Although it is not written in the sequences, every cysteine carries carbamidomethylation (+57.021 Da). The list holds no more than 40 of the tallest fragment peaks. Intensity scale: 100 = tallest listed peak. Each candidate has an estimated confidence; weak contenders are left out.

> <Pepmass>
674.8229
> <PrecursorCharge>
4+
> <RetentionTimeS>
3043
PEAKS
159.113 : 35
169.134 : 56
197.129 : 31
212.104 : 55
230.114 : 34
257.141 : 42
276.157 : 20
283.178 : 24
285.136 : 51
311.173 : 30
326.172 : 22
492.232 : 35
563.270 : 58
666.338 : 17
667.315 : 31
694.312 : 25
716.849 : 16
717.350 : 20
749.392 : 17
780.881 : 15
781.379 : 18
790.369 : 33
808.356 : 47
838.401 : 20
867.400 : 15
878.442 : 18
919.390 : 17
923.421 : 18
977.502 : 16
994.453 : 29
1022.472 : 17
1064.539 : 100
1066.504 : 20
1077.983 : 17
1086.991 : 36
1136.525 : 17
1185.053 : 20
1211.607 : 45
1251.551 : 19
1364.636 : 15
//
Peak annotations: y2 = 276.16; y4 = 492.23; y5 = 563.27; y6 = 694.31; y7 = 808.36; y11 = 1251.55; y12 = 1364.64; b3 = 230.11; y8-NH3 = 919.39; y18-NH3²⁺ = 1077.98; b3-H2O = 212.10; b4-H2O = 311.17; int PVE = 326.17
Leading candidate: AASVPVEFQEHHLSEVQNMASEEK
Posterior probability: 0.90
Modified residues: none | Molecular formula: C115H178N32O41S | Error: +2.9 ppm | Explained intensity: 34% | Bonds covered: 8 of 23 | Taxon: Zalophus californianus | Residues the ladder does not order: A1-S3, V4-H12, S14-Q17, S21-E22, E23-K24

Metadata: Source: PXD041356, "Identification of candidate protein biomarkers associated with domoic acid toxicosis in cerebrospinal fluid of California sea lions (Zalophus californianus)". Species sampled: Zalophus californianus. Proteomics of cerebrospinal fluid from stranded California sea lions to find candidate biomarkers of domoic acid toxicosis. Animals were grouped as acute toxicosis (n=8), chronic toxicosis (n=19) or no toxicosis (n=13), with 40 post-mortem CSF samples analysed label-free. enzyme=trypsin. Analysis was carried out on Orbitrap Fusion Lumos.